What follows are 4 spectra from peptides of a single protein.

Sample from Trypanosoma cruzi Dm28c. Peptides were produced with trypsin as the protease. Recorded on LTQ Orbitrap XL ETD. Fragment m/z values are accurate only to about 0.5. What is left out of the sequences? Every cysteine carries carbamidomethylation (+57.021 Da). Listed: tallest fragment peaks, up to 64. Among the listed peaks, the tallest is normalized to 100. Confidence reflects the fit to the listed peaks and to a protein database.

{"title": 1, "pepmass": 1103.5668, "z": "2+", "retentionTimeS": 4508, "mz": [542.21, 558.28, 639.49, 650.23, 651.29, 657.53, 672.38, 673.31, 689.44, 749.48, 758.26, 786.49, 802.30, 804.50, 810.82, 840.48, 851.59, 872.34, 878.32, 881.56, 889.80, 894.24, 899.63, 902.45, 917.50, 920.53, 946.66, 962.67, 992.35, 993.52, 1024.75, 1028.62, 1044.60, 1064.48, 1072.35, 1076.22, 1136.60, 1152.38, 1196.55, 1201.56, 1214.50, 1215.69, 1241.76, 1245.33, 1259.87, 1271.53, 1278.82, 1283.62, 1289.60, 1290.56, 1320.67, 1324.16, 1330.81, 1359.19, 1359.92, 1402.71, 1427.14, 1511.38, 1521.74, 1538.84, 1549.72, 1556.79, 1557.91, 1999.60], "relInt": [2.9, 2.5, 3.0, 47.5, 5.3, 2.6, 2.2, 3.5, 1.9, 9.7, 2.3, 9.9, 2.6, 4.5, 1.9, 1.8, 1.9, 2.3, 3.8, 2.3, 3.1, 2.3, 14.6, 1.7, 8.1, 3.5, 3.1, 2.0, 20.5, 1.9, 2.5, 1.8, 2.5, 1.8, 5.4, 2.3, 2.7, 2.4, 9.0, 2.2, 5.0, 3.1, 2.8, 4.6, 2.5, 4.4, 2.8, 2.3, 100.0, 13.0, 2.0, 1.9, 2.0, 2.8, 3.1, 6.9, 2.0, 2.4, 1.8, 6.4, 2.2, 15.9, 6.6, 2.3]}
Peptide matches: {"TVLLDDFLPTVNEVPCFAR": 0.99}
Peak identities: 650.23: y5; 749.48: y6; 878.32: y7; 992.35: y8; 1289.60: y11; 1402.71: y12; 1549.72: y13; 542.21: b5; 657.53: b6; 804.50: b7; 917.50: b8; 1214.50: b11; 1556.79: b14; 1271.53: y11-H2O; 639.49: b6-H2O; 786.49: b7-H2O; 899.63: b8-H2O; 1196.55: b11-H2O; 1538.84: b14-H2O; 651.29: y5 isotope; 993.52: y8 isotope; 1215.69: b11 isotope; 1290.56: y11 isotope; 1557.91: b14 isotope

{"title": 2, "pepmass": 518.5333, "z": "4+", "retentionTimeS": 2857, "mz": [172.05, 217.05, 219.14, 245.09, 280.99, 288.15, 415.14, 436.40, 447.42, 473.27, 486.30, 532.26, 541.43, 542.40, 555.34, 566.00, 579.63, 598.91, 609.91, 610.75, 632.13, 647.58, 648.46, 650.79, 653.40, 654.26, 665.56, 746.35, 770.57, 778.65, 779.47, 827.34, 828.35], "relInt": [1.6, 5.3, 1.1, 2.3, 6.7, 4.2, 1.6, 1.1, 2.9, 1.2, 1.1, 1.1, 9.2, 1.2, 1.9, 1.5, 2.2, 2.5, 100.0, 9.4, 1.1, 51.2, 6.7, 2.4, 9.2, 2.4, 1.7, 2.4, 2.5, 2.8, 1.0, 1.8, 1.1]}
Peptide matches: {"MLYRPDVDGRPIAAVEIR": 0.99}
Peak identities: 288.15: y2; 541.43: y10²⁺; 598.91: y11²⁺; 609.91: y16³⁺; 647.58: y17³⁺; 245.09: b2; 650.79: b11²⁺; 778.65: b14²⁺; 217.05: a2

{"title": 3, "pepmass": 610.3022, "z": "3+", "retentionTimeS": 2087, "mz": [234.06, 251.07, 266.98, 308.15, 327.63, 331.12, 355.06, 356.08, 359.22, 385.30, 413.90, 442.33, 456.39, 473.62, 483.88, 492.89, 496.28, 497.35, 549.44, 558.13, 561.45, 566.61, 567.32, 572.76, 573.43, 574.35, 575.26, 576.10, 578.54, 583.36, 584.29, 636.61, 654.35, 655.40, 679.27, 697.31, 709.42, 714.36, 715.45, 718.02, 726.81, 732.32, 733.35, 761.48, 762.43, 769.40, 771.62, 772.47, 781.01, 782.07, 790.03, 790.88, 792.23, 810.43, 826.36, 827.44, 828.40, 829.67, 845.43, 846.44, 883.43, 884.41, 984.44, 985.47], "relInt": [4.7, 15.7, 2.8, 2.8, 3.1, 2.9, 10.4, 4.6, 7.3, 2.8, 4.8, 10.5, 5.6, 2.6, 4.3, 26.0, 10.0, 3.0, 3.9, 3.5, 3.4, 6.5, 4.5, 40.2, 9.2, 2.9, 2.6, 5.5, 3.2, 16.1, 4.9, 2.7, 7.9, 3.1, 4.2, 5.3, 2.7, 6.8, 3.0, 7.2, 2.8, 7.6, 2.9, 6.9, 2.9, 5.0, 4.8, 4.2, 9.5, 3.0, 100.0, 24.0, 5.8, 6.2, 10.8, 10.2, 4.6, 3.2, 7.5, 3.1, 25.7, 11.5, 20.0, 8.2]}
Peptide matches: {"LHGSYSSITGGDASHALR": 0.99}
Peak identities: 359.22: y3; 496.28: y4; 583.36: y5; 654.35: y6; 769.40: y7; 826.36: y8; 883.43: y9; 442.33: y9²⁺; 984.44: y10; 492.89: y10²⁺; 549.44: y11²⁺; 718.02: y14²⁺; 761.48: y15²⁺; 790.03: y16²⁺; 572.76: y17³⁺; 251.07: b2; 308.15: b3; 732.32: b7; 845.43: b8; 781.01: y16-H2O²⁺; 497.35: y4 isotope; 584.29: y5 isotope; 655.40: y6 isotope; 733.35: b7 isotope; 846.44: b8 isotope; 884.41: y9 isotope

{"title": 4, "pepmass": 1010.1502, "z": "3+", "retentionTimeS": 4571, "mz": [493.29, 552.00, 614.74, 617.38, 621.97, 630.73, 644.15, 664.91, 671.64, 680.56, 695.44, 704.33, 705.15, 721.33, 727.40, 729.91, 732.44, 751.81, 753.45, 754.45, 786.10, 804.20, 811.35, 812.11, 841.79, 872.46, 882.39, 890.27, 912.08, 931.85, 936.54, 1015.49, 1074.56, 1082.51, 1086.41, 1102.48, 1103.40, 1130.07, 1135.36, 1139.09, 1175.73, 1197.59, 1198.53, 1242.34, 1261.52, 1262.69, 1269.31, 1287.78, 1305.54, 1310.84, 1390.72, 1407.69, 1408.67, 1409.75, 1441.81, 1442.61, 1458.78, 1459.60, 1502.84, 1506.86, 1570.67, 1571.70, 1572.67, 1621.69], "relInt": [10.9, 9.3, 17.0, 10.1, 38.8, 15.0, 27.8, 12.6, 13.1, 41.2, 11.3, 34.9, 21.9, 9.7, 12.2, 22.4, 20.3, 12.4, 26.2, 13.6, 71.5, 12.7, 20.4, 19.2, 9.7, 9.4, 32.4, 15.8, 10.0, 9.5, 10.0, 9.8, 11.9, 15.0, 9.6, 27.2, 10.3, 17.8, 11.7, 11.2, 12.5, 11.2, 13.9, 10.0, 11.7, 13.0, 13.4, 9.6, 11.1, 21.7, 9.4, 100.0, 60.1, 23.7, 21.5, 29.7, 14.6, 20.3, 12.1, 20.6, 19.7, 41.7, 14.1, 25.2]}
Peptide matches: {"KDEEDDSAIVSAVVYPLDTVEFLCGEK": 0.99}
Peak identities: 493.29: y4; 753.45: y6; 882.39: y7; 1082.51: y9; 1197.59: y10; 1310.84: y11; 1407.69: y12; 1570.67: y13; 786.10: y13²⁺; 617.38: b5; 732.44: b6; 890.27: b8; 1102.48: b10; 552.00: b10²⁺; 630.73: b12²⁺; 680.56: b13²⁺; 1458.78: b14; 729.91: b14²⁺; 1621.69: b15; 811.35: b15²⁺; 1390.72: y12-NH3; 1015.49: b19-H2O²⁺; 704.33: y12²⁺ or a6; 1441.81: b26²⁺ or y26-H2O²⁺; 754.45: y6 isotope; 1103.40: b10 isotope; 1408.67: y12 isotope

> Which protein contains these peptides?
Cytoskeleton-associated protein CAP5.5 (TCDM_05540, V5DES7).

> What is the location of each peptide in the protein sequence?
KDEEDDSAIVSAVVYPLDTVEFLCGEK (134-160), MLYRPDVDGRPIAAVEIR (229-246), TVLLDDFLPTVNEVPCFAR (324-342), LHGSYSSITGGDASHALR (362-379).

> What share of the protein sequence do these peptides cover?
They cover 82 of 792 residues (10%).